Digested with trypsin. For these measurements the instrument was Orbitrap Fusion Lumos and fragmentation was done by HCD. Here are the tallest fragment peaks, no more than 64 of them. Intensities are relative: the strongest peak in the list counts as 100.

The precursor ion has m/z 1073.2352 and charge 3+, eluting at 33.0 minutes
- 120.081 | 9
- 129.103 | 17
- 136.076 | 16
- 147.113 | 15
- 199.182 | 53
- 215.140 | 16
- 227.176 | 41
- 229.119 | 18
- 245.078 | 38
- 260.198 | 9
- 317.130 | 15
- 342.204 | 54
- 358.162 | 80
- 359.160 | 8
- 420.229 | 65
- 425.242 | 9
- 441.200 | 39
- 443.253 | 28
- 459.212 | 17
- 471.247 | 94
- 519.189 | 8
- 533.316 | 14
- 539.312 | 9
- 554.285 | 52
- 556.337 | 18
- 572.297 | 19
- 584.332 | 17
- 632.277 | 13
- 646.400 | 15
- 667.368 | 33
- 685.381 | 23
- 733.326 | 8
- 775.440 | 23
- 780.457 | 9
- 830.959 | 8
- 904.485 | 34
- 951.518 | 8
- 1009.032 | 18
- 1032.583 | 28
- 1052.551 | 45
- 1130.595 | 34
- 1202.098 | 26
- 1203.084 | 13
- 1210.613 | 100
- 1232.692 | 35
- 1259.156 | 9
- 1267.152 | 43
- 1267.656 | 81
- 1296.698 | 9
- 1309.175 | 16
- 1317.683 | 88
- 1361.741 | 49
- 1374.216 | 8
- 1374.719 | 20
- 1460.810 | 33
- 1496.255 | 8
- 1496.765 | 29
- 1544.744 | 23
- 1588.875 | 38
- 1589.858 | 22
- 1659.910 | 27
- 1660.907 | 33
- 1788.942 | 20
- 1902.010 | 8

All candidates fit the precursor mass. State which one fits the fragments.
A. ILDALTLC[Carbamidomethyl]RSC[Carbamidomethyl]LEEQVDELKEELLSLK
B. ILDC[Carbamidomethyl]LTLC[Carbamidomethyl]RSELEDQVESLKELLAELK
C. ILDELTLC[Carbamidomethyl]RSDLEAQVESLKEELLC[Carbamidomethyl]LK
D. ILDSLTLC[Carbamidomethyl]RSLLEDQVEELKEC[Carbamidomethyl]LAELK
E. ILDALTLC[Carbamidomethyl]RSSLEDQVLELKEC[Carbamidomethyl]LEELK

ILDELTLC[Carbamidomethyl]RSDLEAQVESLKEELLC[Carbamidomethyl]LK, choice C.

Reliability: 99%
Fragment assignments: 129.103 (y1-H2O), 147.113 (y1), 199.182 (a2), 215.140 (LT internal), 227.176 (b2), 229.119 (LD internal), 245.078 (DE internal), 260.198 (y2), 342.204 (b3), 358.162 (LDE internal), 420.229 (y3), 443.253 (a4), 459.212 (DELT internal), 471.247 (b4), 533.316 (y4), 556.337 (a5), 584.332 (b5), 646.400 (y5), 667.368 (b6-H2O), 685.381 (b6), 775.440 (y6), 780.457 (b7-H2O), 904.485 (y7), 951.518 (y16++), 1009.032 (y17++), 1032.583 (y8), 1052.551 (y18++), 1130.595 (y19++), 1202.098 (y20-NH3++), 1210.613 (y20++), 1232.692 (y10), 1267.152 (y21++), 1267.656 (y21++ 13C), 1309.175 (y22-NH3++), 1317.683 (y22++), 1361.741 (y11), 1374.216 (y23++), 1374.719 (y23++ 13C), 1460.810 (y12), 1496.255 (y25++), 1588.875 (y13), 1659.910 (y14), 1660.907 (y14 13C), 1788.942 (y15), 1902.010 (y16)